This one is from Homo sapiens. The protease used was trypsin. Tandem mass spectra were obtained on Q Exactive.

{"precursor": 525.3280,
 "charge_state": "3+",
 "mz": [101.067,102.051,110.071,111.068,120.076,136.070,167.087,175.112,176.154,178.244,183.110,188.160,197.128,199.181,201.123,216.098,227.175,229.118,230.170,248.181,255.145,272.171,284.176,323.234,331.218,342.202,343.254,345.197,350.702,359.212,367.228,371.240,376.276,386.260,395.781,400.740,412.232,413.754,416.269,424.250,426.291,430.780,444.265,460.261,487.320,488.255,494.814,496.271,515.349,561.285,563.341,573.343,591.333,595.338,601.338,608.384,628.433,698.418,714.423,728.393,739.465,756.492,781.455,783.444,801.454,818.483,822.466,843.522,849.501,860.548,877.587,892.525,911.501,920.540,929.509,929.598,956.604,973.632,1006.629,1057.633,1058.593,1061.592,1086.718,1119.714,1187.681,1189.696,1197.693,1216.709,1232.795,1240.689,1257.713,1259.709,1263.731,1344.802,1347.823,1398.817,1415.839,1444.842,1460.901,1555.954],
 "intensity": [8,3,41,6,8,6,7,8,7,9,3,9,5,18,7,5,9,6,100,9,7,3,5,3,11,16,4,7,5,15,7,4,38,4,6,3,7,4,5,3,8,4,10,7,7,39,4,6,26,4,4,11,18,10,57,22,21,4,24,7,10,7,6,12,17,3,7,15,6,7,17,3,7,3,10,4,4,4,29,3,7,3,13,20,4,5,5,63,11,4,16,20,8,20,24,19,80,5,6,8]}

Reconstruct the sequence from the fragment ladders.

The precursor has m/z 525.3280 and charge 3+, which gives a neutral mass of 1572.962 Da.

With water plus a proton (19.018) as the starting point, the y ladder from the C-terminus reads:
y1 376.276: +357.258 = K(+229.16)
y ion 860.548: +484.272 = a gap of unknown composition
y ion 973.632: +113.084 = L/I
y ion 1086.718: +113.086 = L/I
Step from the final y ion to the whole peptide (MH+): 487.25 = possibly E + E, after taking off the terminal +229.16

b ions: N-terminus first, starting mass one proton (1.007):
b1 359.212: +358.205 = E with the terminal +229.16
b2 488.255: +129.043 = E
b3 601.338: +113.083 = L/I
b4 714.423: +113.085 = L/I
b5 801.454: +87.031 = S
b6 929.509: +128.055 = Q
From the end of the b ladder to the whole peptide (MH+, less water): 626.45 = a gap of unknown composition

Joining the ladders at b 929.509 and y 376.276: 269.19 = possibly L/I + R

These steps get as far as [TMT6plex]-EELLSQ[gap 269.19]K[TMT6plex], leaving the gaps open. L is written for L/I.

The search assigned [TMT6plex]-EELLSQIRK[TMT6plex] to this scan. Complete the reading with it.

Gap 269.19 -> IR (269.185)
Peptide mass: 1572.960 Da (calculated).

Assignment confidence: confident
Peak assignments: 230.170 = whole tag | 323.234 = y3 2+ | 331.218 = a1 | 359.212 = b1 | 376.276 = y1 | 430.780 = y5 2+ | 460.261 = a2 | 487.320 = y6 2+ | 488.255 = b2 | 515.349 = y2-NH3 | 573.343 = a3 | 591.333 = b8-NH3 2+ | 601.338 = b3 | 608.384 = y8 2+ | 628.433 = y3-NH3 | 714.423 = b4 | 756.492 = y4-NH3 | 783.444 = b5-H2O | 801.454 = b5 | 843.522 = y5-NH3 | 860.548 = y5 | 911.501 = b6-H2O | 929.509 = b6 | 956.604 = y6-NH3 | 973.632 = y6 | 1086.718 = y7